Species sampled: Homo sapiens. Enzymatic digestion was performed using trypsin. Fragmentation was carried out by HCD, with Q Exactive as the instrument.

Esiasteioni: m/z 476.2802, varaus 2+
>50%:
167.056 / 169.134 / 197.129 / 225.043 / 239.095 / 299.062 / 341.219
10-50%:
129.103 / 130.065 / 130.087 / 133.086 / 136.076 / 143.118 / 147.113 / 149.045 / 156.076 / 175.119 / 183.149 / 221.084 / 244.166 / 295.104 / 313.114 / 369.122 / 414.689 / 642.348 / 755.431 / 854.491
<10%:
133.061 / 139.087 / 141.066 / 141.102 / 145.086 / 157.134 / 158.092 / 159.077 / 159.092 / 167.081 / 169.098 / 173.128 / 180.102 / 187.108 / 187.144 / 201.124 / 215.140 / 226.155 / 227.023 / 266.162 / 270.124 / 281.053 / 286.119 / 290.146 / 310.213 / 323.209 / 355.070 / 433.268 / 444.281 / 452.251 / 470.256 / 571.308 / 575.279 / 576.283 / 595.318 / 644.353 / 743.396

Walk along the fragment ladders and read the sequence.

The precursor at m/z 476.2802, charge 2+, has a neutral mass of 950.546 Da.

Series: y; read from: C-terminus; start: water plus a proton (19.018):
y1 147.113: +128.095 = K
y2 244.166: +97.053 = P
y3 341.219: +97.053 = P
y5 571.308: +230.089 = a gap consistent with E + T, or M + V
y6 642.348: +71.040 = A
y7 755.431: +113.083 = L/I
y8 854.491: +99.060 = V
Going from the last y ion to the whole peptide (MH+): 97.06 = P

Beginning at a proton (1.007), read the b ions from the N-terminus:
b2 197.129: +196.122 = a gap consistent with P + V
b3 310.213: +113.084 = L/I

Putting the steps together: PVLA[230.089]PPK. This is not a full sequence. Read L as L or I.

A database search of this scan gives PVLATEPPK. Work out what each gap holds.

TE weighs 230.090, for the gap of 230.089.
The whole peptide comes to 950.544 Da, against 950.546 measured.

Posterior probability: 0.99
What each peak is: y1-H2O = 129.10 | y1-NH3 = 130.09 | y1 = 147.11 | a2 = 169.13 | b2 = 197.13 | y2-H2O = 226.16 | y2 = 244.17 | b3 = 310.21 | y3-H2O = 323.21 | y3 = 341.22 | y4-H2O = 452.25 | y5 = 571.31 | y6 = 642.35 | y7 = 755.43 | y8 = 854.49